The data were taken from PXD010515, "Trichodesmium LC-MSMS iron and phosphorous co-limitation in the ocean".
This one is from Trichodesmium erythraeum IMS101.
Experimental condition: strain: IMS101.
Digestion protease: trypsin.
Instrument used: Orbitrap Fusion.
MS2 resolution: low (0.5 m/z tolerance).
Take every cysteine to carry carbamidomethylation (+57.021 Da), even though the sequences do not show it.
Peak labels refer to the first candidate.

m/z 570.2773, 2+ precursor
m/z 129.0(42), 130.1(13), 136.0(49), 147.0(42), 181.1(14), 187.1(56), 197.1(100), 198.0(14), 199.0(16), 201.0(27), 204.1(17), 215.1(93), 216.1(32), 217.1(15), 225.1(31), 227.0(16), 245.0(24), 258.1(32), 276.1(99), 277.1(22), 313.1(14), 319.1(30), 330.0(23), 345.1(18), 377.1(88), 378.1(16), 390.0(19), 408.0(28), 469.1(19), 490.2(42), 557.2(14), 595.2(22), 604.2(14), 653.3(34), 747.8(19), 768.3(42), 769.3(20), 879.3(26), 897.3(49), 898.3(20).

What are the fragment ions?
| m/z | ion |
|---|---|
| 147.0 | y1 +K |
| 276.1 | y2 +E |
| 377.1 | y3 +T |
| 490.2 | y4 +I |
| 653.3 | y5 +Y |
| 768.3 | y6 +D |
| 897.3 | y7 +E |
| 129.0 | y1-H2O |
| 258.1 | y2-H2O |
| 879.3 | y7-H2O |
| 225.1 | b2-H2O |
| 469.1 | b4-H2O |
| 215.1 | a2 |
| 136.0 | Imm-Y |
| 378.1 | y3 iso1 |
| 769.3 | y6 iso1 |
| 898.3 | y7 iso1 |

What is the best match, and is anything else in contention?
  EIEDYITEK, near certain

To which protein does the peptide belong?
YdbS-like PH domain-containing protein (Tery_4709, Q10VQ2), residues 108 to 116.